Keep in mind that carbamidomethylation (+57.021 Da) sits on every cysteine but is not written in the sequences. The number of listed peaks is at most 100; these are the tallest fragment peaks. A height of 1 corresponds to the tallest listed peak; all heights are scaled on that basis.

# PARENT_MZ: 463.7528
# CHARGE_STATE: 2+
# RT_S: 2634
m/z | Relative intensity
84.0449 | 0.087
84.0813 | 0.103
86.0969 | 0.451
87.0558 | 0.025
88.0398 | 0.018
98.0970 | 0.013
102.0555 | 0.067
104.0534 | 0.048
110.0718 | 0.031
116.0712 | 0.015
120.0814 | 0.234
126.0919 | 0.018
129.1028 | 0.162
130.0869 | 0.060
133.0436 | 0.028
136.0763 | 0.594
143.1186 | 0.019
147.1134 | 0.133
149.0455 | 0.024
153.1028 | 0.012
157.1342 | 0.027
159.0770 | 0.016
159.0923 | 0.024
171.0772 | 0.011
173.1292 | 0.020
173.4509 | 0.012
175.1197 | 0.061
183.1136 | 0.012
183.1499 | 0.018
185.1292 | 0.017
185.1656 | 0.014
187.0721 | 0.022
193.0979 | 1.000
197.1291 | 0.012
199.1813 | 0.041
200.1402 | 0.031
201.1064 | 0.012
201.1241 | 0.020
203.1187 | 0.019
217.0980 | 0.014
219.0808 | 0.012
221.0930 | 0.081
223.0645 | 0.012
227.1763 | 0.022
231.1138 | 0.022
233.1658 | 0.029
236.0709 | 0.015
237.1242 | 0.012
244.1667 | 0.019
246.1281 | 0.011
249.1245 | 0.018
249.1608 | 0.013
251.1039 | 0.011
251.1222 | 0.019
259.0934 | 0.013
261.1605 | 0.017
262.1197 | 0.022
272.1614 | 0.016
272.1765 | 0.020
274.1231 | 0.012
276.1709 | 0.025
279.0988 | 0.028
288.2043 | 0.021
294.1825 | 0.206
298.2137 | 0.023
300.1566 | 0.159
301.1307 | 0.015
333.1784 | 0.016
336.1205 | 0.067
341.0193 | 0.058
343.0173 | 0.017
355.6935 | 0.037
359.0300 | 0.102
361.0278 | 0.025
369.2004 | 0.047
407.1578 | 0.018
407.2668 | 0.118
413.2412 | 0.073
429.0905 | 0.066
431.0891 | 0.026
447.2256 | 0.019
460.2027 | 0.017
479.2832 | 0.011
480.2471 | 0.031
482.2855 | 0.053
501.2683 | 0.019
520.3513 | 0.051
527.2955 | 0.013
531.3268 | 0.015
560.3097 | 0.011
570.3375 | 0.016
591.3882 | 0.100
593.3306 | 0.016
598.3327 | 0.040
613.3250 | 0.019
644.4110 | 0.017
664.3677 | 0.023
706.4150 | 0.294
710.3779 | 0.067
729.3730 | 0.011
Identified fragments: 84.0813 [immonium K-17] | 86.0969 [immonium L/I] | 88.0398 [immonium D] | 120.0814 [immonium F] | 129.1028 [y1-18] | 130.0869 [y1-17] | 136.0763 [immonium Y] | 147.1134 [y1] | 157.1342 [int(AI-28)] | 159.0770 [int(DA-28)] | 185.1292 [int(AI)] | 187.0721 [int(DA)] | 193.0979 [a2] | 199.1813 [int(IL-28)] | 221.0930 [b2] | 227.1763 [int(IL)] | 233.1658 [int(LF-28)] | 251.1039 [int(YD-28)] | 261.1605 [int(LF)] | 276.1709 [y2-18] | 279.0988 [int(YD)] | 294.1825 [y2] | 298.2137 [int(AIL)] | 300.1566 [int(DAI)] | 336.1205 [b3] | 407.1578 [b4] | 407.2668 [y3] | 413.2412 [int(DAIL)] | 520.3513 [y4] | 591.3882 [y5] | 706.4150 [y6]
First choice: GYDAILFK, confident
Modified residues: none
Chemical formula: C45H67N9O12
Intensity explained: 71%
Bonds covered: 6 of 7
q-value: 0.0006
Measured neutral mass: 925.491 Da

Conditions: Experimental condition: organism: mouse cecal microbiota; treatment: 100% U-13C glucose labelling; medium: deoxygenated M9 medium with 0.3 g/L sodium thioglycolate; setting: anaerobic incubation. Digestion of the proteins employed trypsin. Acquisition details: instrument Orbitrap Fusion Lumos, fragmentation HCD.